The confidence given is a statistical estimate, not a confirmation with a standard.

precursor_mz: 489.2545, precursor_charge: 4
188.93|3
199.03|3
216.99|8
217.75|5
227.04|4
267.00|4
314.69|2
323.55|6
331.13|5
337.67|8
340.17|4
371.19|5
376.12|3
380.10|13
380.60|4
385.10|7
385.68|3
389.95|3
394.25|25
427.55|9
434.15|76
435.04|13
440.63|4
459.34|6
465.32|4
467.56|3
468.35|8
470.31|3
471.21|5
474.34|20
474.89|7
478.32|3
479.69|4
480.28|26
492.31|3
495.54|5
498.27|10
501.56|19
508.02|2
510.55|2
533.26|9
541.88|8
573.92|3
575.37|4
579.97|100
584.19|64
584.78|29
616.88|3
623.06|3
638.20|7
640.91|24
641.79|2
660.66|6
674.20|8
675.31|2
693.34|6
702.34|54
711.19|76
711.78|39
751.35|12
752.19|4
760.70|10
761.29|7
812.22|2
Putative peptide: SETKDLLFRDDTVCLAK - very high, 99%
PTMs: none
Chemical formula: C84H140N22O29S
Monoisotopic mass: 1952.9877 Da
Backbone bonds with an ion: 6 of 16
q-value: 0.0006
Protein match: Serotransferrin (TF, P02787)
Species: Homo sapiens
Precursor neutral mass: 1952.989 Da
Peak assignments: y15(3+) or b15(3+) (579.97), b12(2+) (711.19), y4 (434.15), y10(2+) (584.19), b12-H2O(2+) (702.34), b7(2+) (394.25), y11(2+) (640.91), y4 M+1 (435.04), b13(2+) (760.70), y5 (533.26), y11(3+) (427.55), b14(3+) (541.88), b6 (674.20), b2 (216.99), y3 (331.13), b2-H2O (199.03), b6 M+1 (675.31)

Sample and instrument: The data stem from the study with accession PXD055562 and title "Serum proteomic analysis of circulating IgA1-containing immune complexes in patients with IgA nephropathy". Sample species: Homo sapiens. Proteolysis was carried out with trypsin. What were the spectra measured on? LTQ Orbitrap Velos. Low-resolution MS/MS; allow 0.5 m/z on fragment masses.